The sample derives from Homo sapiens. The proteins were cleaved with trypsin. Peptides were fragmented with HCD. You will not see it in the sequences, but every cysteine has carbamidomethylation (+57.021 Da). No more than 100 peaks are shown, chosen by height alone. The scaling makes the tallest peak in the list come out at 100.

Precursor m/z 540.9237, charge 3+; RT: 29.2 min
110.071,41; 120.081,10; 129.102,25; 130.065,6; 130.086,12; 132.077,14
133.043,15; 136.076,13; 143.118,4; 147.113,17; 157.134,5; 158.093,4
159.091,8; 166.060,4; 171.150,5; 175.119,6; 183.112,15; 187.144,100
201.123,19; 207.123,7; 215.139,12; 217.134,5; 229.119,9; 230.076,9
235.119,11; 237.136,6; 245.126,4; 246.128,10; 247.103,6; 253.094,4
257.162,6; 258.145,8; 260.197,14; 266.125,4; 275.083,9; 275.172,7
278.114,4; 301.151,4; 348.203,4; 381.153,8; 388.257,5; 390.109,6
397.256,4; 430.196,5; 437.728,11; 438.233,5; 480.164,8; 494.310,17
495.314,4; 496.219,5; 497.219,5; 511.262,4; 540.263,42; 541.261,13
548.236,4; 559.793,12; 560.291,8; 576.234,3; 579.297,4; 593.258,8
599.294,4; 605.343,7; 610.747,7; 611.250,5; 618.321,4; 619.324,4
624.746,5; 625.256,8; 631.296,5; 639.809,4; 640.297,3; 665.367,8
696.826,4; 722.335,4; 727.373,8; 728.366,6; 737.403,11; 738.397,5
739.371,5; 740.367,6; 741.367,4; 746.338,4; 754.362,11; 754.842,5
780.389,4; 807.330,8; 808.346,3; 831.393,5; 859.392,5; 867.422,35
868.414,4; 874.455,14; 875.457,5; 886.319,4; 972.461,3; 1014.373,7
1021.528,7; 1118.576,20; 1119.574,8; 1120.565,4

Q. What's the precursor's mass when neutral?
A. 1619.749 Da. Working: subtract the proton mass 1.00728 from the m/z, then multiply by 3.

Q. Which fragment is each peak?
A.
* 147.11 = y1
* 260.20 = y2
* 397.26 = y3
* 494.31 = y4
* 737.40 = y6
* 874.46 = y7
* 437.73 = y7^2
* 1021.53 = y8
* 511.26 = y8^2
* 1118.58 = y9
* 559.79 = y9^2
* 639.81 = y10^2
* 696.83 = y11^2
* 229.12 = b2
* 129.10 = y1-18
* 130.09 = y1-17
* 605.34 = y5-17
* 631.30 = y10-17^2
* 201.12 = a2
* 348.20 = PHL internal
* 381.15 = HDQ internal
* 390.11 = DNC internal
* 497.22 = PFHD internal
* 110.07 = Imm-H
* 120.08 = Imm-F
* 133.04 = Imm-C(cam)
* 438.23 = y7^2 M+1
* 495.31 = y4 M+1
* 560.29 = y9^2 M+1
* 875.46 = y7 M+1
* 1119.57 = y9 M+1

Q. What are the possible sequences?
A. LDNCPFHDQPHLK [near certain]

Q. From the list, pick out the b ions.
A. b2.

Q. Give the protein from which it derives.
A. Cystatin-C (CST3, P01034), residues 106 to 118.

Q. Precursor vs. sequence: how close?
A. Taking 540.9244 as the calculated m/z, the error equals -1.3 ppm.

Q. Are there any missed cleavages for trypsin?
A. No missed sites.